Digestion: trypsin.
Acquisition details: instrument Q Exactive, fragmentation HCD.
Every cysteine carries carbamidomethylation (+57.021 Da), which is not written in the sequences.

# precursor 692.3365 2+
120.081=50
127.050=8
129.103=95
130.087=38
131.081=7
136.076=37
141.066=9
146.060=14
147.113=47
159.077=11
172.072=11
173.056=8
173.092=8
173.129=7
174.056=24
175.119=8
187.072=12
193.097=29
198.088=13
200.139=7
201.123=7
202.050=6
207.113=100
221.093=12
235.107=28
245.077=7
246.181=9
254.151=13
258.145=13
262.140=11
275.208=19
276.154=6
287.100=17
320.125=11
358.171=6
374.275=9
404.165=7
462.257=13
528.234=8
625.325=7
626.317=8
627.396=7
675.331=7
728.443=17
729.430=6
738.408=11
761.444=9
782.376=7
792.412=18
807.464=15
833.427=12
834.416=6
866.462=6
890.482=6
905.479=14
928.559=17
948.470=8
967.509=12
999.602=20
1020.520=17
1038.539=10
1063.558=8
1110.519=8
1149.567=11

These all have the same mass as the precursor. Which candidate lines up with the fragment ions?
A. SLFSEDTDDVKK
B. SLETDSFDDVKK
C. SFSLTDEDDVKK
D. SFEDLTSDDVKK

SFEDLTSDDVKK, listed as D.

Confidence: high, 99%
Peak labels: F immonium at 120.081, y(1)-H2O at 129.103, y(1)-NH3 at 130.087, y(1) at 147.113, a(2) at 207.113, b(2) at 235.107, y(2) at 275.208, y(3) at 374.275, y(7) at 792.412, y(9) at 1020.520, y(10) at 1149.567